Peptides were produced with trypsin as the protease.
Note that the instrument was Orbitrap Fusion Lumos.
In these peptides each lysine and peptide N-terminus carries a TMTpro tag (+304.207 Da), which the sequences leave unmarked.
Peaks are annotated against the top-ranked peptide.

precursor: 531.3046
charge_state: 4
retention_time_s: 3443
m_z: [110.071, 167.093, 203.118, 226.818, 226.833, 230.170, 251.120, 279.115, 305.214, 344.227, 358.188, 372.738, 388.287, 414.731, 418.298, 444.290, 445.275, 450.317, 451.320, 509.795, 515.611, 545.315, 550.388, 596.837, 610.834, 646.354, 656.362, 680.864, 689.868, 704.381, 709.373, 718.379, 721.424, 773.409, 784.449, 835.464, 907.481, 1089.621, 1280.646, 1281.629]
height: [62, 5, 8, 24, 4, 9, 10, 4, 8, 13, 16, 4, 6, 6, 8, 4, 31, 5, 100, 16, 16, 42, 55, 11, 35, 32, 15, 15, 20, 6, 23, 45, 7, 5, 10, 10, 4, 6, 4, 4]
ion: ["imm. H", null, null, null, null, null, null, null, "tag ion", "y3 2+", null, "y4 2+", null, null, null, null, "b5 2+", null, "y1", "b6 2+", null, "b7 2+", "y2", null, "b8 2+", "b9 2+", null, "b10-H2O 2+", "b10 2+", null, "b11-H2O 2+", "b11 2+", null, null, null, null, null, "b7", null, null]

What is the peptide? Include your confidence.
RISLDEAMASGHVK
Match probability: 99%

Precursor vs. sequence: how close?
Calc. m/z 531.3038, error +1.5 ppm.

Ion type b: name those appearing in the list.
b5, b6, b7, b8, b9, b10 and b11.

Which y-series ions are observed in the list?
y1, y2, y3 and y4.